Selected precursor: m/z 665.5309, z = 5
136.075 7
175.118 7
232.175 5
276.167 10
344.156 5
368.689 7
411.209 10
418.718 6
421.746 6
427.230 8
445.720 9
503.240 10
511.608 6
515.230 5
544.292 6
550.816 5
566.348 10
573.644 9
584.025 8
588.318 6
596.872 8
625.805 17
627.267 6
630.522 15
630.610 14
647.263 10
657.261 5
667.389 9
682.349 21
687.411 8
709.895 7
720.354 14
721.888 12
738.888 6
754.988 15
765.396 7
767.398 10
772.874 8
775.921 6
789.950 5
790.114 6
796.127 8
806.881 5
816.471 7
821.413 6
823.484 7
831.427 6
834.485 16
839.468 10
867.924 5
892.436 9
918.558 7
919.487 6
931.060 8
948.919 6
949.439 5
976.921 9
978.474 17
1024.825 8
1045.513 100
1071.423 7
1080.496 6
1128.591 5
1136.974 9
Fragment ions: b9 2+ = 682.35, b8 2+ = 625.81, y2 = 276.17, b11 2+ = 767.40, y1 = 175.12, b12 2+ = 831.43, b4 2+ = 418.72, b10 2+ = 738.89
Putative peptide: [TMTpro]-HHQEEVGELLGQIQGSGAAQAQM[Oxidation]QAETR [0.90]
Mods: a TMTpro tag on the N-terminus and oxidation on M23; Calculated monoisotopic mass: 3322.6285 Da; Explained intensity: 13%; Source protein: Neurofilament heavy polypeptide (NEFH, P12036); Protein positions: 233-260; Organism: Homo sapiens; Neutral mass: 3322.618 Da; Order not shown by the fragments: H1-E4, E5-E8, I13-E26

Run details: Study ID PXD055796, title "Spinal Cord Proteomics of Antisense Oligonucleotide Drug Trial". Organism: Homo sapiens. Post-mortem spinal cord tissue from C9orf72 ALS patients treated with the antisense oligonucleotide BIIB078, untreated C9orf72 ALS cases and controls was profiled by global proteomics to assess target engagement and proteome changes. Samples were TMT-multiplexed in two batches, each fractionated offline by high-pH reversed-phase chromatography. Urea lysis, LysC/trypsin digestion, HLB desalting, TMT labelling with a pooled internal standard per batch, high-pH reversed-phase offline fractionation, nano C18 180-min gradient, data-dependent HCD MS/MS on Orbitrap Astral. Sample details: run type: fraction series; material: spinal cord tissue; extract: high-pH reversed-phase peptide fraction; fraction: 58. Digest: trypsin. Instrument: Orbitrap Astral (fragmentation by HCD).